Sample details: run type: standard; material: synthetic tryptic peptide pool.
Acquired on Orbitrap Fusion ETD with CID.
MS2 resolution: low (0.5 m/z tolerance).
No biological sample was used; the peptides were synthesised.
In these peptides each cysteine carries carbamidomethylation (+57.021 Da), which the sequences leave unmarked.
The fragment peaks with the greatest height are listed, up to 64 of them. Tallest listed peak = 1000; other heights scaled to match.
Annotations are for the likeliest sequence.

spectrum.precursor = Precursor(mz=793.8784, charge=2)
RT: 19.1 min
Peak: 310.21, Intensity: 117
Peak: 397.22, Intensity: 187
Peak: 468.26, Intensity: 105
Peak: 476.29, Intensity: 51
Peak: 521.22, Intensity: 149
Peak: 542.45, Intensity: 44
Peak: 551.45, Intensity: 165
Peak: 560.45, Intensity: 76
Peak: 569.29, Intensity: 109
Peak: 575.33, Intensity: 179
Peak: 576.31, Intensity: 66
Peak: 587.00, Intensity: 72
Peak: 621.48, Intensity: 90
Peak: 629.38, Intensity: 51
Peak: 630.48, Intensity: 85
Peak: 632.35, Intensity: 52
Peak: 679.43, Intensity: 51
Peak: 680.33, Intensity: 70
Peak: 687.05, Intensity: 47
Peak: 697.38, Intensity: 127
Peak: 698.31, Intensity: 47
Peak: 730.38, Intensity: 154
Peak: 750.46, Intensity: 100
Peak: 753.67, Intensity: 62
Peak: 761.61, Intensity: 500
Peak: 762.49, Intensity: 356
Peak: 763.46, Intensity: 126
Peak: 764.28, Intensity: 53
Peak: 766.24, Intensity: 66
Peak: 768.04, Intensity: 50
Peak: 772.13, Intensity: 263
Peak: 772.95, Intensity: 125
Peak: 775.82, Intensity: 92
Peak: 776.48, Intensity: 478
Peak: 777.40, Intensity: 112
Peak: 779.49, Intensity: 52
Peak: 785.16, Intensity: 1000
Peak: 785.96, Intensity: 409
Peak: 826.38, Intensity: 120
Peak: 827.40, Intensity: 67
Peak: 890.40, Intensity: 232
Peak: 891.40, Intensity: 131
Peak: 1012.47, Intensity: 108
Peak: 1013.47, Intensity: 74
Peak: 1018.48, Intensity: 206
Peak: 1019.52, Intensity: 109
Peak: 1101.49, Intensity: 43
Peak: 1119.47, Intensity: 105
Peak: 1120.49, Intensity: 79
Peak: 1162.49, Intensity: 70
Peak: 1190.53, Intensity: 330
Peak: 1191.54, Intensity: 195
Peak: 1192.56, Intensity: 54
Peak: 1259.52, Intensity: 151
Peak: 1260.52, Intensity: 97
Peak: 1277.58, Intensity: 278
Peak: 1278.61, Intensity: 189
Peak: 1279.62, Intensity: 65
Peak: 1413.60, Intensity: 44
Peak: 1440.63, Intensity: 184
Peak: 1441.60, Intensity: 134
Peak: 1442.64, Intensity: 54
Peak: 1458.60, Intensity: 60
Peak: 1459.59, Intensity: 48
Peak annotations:
  310.21 y2
  397.22 y3
  468.26 y4
  569.29 y5
  697.38 y6
  826.38 y7
  1012.47 y9
  476.29 b4
  575.33 b5
  632.35 b6
  890.40 b8
  1018.48 b9
  1119.47 b10
  1190.53 b11
  1277.58 b12
  1440.63 b13
  679.43 y6-H2O
  680.33 y6-NH3
  1413.60 y13-NH3
  1101.49 b10-H2O
  1259.52 b12-H2O
  1162.49 a11
  785.16 parent-H2O(2+)
  576.31 b5 13C
  698.31 y6 13C
  827.40 y7 13C
  891.40 b8 13C
  1013.47 y9 13C
  1019.52 b9 13C
  1120.49 b10 13C
  1191.54 b11 13C
  1278.61 b12 13C
  1441.60 b13 13C
Candidate sequences:
#1 RSMTVGEEQTASYK, 99%
Formula: C65H107N19O25S | Intensity explained: 55% | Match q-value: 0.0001 | Measured neutral mass: 1585.742 Da | Stretches of unproven order: R1-T4